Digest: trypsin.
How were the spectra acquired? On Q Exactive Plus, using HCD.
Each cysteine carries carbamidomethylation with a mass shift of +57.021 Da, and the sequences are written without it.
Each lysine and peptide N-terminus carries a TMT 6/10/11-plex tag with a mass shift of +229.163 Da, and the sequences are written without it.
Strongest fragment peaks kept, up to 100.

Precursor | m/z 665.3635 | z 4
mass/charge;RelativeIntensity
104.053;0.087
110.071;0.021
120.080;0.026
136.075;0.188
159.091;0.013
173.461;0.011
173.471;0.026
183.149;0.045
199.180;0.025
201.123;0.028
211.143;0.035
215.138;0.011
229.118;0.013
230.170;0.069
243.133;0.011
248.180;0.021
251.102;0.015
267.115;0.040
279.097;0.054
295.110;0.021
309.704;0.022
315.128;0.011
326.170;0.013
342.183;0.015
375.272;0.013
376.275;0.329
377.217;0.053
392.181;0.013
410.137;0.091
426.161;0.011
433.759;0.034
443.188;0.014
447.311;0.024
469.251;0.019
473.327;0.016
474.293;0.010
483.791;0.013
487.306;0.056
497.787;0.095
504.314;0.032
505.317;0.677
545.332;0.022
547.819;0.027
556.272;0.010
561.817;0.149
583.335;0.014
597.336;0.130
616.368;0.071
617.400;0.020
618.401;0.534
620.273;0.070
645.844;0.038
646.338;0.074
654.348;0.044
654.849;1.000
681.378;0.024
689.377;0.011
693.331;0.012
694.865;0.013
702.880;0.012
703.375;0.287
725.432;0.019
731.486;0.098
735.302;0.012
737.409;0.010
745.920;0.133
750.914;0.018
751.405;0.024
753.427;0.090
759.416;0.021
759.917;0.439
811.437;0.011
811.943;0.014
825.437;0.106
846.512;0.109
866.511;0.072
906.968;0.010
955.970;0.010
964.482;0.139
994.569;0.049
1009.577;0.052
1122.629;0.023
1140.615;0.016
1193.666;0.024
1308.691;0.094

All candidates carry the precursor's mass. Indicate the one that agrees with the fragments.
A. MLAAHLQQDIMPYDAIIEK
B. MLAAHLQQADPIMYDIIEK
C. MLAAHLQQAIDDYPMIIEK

Answer: B

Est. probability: 0.99
Fragment ions: y1 +K (376.275), y2 +E (505.317), y3 +I (618.401), y3++ (309.704), y4 +I (731.486), y5 +D (846.512), y6 +Y (1009.577), y7 +M (1140.615), b2 +ML (474.293), b3 +A (545.332), b4 +A (616.368), b5 +H (753.427), b5++ (377.217), b6 +L (866.511), b6++ (433.759), b7 +Q (994.569), b7++ (497.787), b8 +Q (1122.629), b8++ (561.817), b9 +A (1193.666), b9++ (597.336), b10 +D (1308.691), b10++ (654.849), b11++ +P (703.375), b12++ +I (759.917), b13++ +M (825.437), b14++ +Y (906.968), b15++ +D (964.482), y2-H2O (487.306), b10-H2O++ (645.844), b10-NH3++ (646.338), b11-NH3++ (694.865), b12-H2O++ (750.914), b12-NH3++ (751.405), b15-NH3++ (955.970), a5 (725.432), PI-CO internal (183.149), DI-CO internal (201.123), PI internal (211.143), IE-CO internal (215.138), DI internal (229.118), IE internal (243.133), YD-CO internal (251.102), MY-CO internal (267.115), YD internal (279.097), MY internal (295.110), QAD internal (315.128), DPI internal (326.170), PIM internal (342.183), YDI internal (392.181), MYD internal (410.137), QQAD internal (443.188), PIMYD internal (620.273), Imm-M (104.053), Imm-H (110.071), Imm-Y (136.075), intact tag (230.170)